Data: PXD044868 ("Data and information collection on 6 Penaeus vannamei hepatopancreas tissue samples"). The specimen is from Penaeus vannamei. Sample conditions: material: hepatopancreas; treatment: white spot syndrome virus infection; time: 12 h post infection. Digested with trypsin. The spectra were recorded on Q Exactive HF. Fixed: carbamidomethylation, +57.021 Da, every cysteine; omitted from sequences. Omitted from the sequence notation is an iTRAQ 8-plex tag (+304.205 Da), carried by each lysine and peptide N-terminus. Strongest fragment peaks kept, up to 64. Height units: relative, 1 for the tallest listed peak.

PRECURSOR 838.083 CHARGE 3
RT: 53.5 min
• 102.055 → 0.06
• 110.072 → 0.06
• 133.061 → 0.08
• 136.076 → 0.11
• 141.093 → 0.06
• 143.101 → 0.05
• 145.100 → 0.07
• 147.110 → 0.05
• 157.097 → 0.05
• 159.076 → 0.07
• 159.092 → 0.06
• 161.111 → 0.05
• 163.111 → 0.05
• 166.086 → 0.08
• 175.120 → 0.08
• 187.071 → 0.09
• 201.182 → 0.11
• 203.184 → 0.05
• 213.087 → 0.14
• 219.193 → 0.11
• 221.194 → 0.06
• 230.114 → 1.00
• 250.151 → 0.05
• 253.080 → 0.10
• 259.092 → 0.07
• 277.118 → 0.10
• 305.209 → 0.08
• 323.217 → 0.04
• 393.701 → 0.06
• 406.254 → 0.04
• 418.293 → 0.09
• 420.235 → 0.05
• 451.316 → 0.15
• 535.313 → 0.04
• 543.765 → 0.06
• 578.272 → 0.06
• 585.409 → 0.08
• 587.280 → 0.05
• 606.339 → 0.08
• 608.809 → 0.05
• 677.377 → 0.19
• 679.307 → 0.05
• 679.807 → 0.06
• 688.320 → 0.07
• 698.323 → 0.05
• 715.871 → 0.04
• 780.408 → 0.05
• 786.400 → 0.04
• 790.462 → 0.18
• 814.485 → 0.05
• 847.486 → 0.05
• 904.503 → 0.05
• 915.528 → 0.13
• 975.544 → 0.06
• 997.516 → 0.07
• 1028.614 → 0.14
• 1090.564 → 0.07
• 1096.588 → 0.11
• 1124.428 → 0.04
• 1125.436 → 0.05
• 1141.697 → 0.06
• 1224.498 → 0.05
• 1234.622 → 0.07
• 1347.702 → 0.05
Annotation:
133.061 y1 +N
230.114 y2 +P
606.339 b3 +TEA
677.377 b4 +A
790.462 b5 +L
847.486 b6 +G
904.503 b7 +G
975.544 b8 +A
1090.564 b9 +D
1234.622 b11 +SG
1347.702 b12 +L
213.087 y2-NH3
102.055 immonium E
First choice: TEAALGGADSGLTEFESATGIPN
Estimated confidence: 99%
Modified residues: only the fixed ones; Monoisotopic mass: 2511.2283 Da; Share of listed intensity explained: 38%; Backbone bonds with an ion: 11 of 22; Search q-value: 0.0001; Precursor neutral mass: 2511.227 Da; Cleavage: one end was not made by the enzyme; Order taken from the database: T1-A3, S10-G11, T13-I21